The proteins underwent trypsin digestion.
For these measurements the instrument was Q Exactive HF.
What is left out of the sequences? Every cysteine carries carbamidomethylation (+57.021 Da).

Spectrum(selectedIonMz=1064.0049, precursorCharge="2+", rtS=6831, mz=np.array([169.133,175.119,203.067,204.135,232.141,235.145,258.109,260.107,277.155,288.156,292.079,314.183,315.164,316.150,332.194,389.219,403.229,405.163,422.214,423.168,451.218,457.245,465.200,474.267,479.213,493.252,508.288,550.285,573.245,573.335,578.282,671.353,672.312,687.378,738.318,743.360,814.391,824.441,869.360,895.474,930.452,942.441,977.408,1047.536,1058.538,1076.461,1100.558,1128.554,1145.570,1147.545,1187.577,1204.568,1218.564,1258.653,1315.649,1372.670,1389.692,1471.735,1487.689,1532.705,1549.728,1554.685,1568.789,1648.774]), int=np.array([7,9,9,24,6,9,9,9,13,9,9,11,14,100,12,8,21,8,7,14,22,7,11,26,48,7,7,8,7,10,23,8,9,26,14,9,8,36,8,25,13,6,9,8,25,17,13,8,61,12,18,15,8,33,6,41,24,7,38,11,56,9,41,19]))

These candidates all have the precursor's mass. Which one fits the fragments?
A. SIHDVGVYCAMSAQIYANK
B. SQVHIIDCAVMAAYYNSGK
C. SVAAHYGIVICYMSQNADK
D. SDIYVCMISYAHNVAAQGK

Best fit: D

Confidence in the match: very strong, 99%
Identified fragments:
204.135,y2
332.194,y3
403.229,y4
474.267,y5
573.335,y6
687.378,y7
824.441,y8
895.474,y9
1058.538,y10
1145.570,y11
1258.653,y12
1389.692,y13
1549.728,y14
203.067,b2
316.150,b3
479.213,b4
578.282,b5
738.318,b6
869.360,b7
1554.685,b13
314.183,y3-H2O
315.164,y3-NH3
457.245,y5-NH3
1128.554,y11-NH3
1372.670,y13-NH3
1532.705,y14-NH3
288.156,a3
451.218,a4
550.285,a5
260.107,internal-VC
277.155,internal-IY
292.079,internal-CM
405.163,internal-CMI
422.214,internal-AHNV
423.168,internal-YVC